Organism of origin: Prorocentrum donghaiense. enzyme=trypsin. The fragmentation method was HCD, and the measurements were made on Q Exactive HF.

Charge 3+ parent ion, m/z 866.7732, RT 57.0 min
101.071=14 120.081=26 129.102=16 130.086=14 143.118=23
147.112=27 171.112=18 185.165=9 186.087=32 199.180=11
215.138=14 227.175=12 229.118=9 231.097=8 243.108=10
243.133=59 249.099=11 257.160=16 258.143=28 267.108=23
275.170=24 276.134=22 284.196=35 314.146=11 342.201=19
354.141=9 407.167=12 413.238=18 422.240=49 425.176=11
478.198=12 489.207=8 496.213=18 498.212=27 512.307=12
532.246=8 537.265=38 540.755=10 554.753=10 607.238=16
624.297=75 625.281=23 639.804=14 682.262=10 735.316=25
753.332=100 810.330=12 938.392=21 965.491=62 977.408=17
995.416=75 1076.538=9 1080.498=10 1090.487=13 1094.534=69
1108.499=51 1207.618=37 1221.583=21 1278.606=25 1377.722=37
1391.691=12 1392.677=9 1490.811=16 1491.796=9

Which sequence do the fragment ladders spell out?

For the precursor at m/z 866.7732 in charge state 3+, the neutral mass is 2597.298 Da.

From a start of water plus a proton (19.018), the y ions read from the C-terminal end:
y1 147.112: +128.094 = K
y2 275.170: +128.058 = Q
y3 422.240: +147.070 = F
y4 537.265: +115.025 = D
y5 624.297: +87.032 = S
y6 753.332: +129.035 = E
y8 965.491: +212.159 = possibly L/I + V (order not shown)
y9 1094.534: +129.043 = E
y10 1207.618: +113.084 = L/I
y12 1377.722: +170.104 = possibly A + V, or G + L/I (order not shown)
y13 1490.811: +113.089 = L/I
Delta mass, final y ion to intact peptide (MH+): 1107.49 = an open gap

b series, reading in from the N-terminus, initial value a proton (1.007):
b2 267.108: +266.101 = possibly E + H (order not shown)
b3 354.141: +87.033 = S
b4 425.176: +71.035 = A
b5 496.213: +71.037 = A
b? 810.330: +314.117 = an open gap
b? 938.392: +128.062 = Q
b? 995.416: +57.024 = G
b? 1108.499: +113.083 = L/I
b? 1221.583: +113.084 = L/I
b? 1278.606: +57.023 = G
b? 1391.691: +113.085 = L/I

That gives <266.101>SAA<314.117>QGLLGLLE<212.159>ESDFQK; these steps do not settle the rest. Read L as L or I.

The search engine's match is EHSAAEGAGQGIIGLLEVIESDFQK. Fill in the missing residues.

266.101 Da is EH, whose residues add up to 266.102.
314.117 Da is EGAG, whose residues add up to 314.123.
212.159 Da is VI, whose residues add up to 212.152.
Total: 2597.297 Da calculated, 2597.298 Da from the precursor.

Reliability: 99%
Peak labels: imm. Q (101.07), imm. F (120.08), y1-H2O (129.10), y1-NH3 (130.09), internal-GI-CO (143.12), y1 (147.11), internal-GI (171.11), internal-GQ (186.09), internal-II-CO (199.18), internal-LE-CO (215.14), internal-II (227.18), internal-EV (229.12), internal-GQG (243.11), internal-LE (243.13), b2-H2O (249.10), y2-H2O (257.16), y2-NH3 (258.14), b2 (267.11), y2 (275.17), internal-FQ (276.13), internal-GII (284.20), internal-GAGQ (314.15), internal-LEV (342.20), b3 (354.14), b4-H2O (407.17), internal-GLLE (413.24), y3 (422.24), b4 (425.18), b11-H2O++ (489.21), b5 (496.21), b11++ (498.21), y4 (537.27), b12++ (554.75), y5 (624.30), b14++ (639.80), y6 (753.33), b9 (810.33), b10 (938.39), y8 (965.49), b11-H2O (977.41), b11 (995.42), a12 (1080.50), b12-H2O (1090.49), y9 (1094.53), b12 (1108.50), y10 (1207.62), b13 (1221.58), b14 (1278.61), y12 (1377.72), b15 (1391.69), y13 (1490.81)